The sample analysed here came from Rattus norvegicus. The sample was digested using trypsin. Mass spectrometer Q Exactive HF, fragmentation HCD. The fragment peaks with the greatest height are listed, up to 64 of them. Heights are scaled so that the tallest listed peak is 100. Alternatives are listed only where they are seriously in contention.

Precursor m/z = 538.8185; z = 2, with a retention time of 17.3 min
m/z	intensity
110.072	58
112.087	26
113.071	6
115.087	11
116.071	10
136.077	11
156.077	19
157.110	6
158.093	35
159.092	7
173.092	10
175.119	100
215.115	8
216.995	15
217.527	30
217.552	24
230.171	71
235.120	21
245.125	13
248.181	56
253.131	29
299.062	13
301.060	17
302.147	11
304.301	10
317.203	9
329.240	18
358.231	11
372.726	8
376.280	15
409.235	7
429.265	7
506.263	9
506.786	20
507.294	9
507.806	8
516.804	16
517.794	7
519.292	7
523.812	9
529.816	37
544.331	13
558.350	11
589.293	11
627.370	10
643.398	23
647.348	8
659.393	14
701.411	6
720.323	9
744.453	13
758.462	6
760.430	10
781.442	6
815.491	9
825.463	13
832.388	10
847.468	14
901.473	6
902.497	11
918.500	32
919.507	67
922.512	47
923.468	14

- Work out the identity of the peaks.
  y1	175.119
y5	519.292
y6	647.348
y7	760.430
b1	317.203
b3	558.350
b4	659.393
b5	758.462
y1-H2O	157.110
y1-NH3	158.093
y2-NH3	215.115
y3-NH3	302.147
p-H2O++	529.816
Imm-R-NH3	112.087
whole tag	230.171

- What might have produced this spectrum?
  [TMT6plex]-SLQTVSGR
Confidence in the match: 99%

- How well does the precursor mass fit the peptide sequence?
  From the calculated m/z, 538.8167, an error of +3.3 ppm follows.

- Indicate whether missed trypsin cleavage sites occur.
  No.

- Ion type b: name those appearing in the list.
  b1, b3, b4 and b5.